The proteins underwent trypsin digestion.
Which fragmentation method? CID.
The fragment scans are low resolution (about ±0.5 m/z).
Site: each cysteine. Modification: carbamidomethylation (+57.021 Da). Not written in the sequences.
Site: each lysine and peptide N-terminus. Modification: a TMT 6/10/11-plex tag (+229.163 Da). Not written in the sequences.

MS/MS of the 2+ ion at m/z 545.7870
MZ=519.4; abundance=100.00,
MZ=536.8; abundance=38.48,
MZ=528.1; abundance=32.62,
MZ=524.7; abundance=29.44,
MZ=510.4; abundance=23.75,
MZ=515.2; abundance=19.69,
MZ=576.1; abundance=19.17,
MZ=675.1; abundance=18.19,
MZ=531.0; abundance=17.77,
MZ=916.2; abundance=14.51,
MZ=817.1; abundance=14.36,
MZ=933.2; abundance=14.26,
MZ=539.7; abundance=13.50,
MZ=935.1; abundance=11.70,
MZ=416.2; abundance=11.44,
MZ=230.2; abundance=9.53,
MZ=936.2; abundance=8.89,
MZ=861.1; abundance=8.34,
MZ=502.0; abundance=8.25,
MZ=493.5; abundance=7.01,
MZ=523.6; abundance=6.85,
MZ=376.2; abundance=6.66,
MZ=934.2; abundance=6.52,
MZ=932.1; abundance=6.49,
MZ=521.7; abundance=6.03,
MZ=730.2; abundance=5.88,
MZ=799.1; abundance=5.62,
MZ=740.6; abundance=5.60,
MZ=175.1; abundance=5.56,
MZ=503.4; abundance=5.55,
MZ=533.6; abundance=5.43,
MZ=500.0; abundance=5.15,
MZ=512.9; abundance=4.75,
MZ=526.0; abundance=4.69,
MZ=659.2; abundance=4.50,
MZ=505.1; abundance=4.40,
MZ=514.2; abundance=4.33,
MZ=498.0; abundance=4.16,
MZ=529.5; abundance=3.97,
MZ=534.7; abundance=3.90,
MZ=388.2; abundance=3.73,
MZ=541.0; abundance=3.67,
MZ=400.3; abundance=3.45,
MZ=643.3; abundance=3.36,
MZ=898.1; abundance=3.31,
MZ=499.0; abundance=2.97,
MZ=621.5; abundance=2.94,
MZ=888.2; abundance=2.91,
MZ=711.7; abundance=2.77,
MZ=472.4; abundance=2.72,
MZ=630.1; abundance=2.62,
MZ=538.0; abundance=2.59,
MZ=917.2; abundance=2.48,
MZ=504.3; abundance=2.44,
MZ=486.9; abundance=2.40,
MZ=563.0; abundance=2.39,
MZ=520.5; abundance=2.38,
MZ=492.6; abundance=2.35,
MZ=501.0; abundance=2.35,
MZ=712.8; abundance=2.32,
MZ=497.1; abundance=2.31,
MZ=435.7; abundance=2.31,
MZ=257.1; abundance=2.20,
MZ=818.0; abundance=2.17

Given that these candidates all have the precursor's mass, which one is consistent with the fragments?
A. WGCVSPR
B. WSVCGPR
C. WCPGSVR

C; WCPGSVR. Number of matched b and y ions: 4 for A, 5 for B and 8 for C.

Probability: 90%
Fragment assignments:
175.1	y1
388.2	a1
416.2	b1
497.1	y5-H2O
515.2	y5
536.8	p-H2O++
576.1	b2
675.1	y6
730.2	b4
799.1	b5-H2O
817.1	b5
818.0	b5 iso1
916.2	b6
917.2	b6 iso1